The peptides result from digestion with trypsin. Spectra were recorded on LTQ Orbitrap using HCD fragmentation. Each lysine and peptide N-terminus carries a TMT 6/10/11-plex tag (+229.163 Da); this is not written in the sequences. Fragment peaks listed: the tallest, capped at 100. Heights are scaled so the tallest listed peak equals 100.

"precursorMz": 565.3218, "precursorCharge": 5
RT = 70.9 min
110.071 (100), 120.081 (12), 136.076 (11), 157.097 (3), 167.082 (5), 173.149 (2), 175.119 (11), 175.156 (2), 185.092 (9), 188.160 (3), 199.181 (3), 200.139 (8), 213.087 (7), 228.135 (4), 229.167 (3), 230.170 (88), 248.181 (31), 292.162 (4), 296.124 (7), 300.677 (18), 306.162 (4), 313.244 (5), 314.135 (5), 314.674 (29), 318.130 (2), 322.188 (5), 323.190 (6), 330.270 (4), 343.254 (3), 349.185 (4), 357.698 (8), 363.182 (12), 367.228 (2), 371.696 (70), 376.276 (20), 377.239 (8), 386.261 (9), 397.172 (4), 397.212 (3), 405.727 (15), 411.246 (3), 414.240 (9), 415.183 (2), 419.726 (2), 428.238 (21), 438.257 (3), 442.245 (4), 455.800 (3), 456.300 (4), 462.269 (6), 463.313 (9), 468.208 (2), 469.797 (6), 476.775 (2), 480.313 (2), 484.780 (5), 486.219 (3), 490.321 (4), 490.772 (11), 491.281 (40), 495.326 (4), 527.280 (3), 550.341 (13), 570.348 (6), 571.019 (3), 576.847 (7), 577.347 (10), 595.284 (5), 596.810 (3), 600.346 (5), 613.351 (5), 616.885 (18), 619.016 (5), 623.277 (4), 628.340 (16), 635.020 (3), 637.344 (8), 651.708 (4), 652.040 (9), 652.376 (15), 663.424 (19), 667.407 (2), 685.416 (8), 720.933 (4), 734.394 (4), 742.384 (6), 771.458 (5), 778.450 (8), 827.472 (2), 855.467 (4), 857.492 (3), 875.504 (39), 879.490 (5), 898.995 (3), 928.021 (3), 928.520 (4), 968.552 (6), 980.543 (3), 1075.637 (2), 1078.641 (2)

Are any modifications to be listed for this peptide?
No reportable modification.

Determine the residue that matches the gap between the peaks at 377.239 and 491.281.
With a residue mass of 114.043, asparagine (N) matches the gap of 114.042.

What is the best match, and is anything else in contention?
FNHNLLPSETAHKPDLSSK 0.99

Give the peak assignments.
110.071 (Imm-H); 120.081 (Imm-F); 157.097 (int. PS-CO); 167.082 (int. PS-H2O); 185.092 (int. PS); 200.139 (int. NL-CO); 213.087 (int. PD); 228.135 (int. NL); 230.170 (intact tag); 296.124 (int. PSE-H2O); 306.162 (b3-NH3++); 314.135 (int. PSE); 314.674 (b3++); 318.130 (int. SET); 363.182 (b4-NH3++); 371.696 (b4++); 376.276 (y1); 377.239 (b1); 415.183 (int. PSET); 419.726 (b5-NH3++); 428.238 (b5++); 438.257 (y6++); 463.313 (y2); 484.780 (b6++); 486.219 (int. PSETA); 491.281 (b2); 495.326 (int. HK); 550.341 (y3); 570.348 (int. KPD); 600.346 (a3); 616.885 (y7++); 619.016 (y13+++); 623.277 (int. PSETAH); 628.340 (b3); 663.424 (y4); 667.407 (int. TAHK); 685.416 (y8++); 720.933 (y9++); 742.384 (b4); 771.458 (y10++); 778.450 (y5); 827.472 (y11-NH3++); 855.467 (b5); 857.492 (y6-H2O); 875.504 (y6); 879.490 (y12++); 928.021 (y13++); 928.520 (y13++ isotope); 968.552 (b6)

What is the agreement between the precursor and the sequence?
Using the theoretical m/z of 565.3212, one obtains an error of +1.1 ppm.

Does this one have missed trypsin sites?
No missed sites.